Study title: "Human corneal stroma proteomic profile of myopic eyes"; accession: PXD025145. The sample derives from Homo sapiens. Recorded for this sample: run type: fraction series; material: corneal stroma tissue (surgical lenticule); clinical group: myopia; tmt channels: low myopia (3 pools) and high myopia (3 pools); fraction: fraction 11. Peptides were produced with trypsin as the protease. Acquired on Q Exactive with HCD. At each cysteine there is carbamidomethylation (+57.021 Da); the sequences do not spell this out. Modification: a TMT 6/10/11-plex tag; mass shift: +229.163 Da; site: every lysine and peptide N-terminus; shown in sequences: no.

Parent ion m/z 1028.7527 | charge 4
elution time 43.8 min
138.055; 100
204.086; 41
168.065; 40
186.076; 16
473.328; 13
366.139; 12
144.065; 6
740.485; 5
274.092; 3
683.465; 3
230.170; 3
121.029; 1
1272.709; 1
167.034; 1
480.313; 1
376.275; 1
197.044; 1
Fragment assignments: no ion series assigned
Leading candidate: no peptide assigned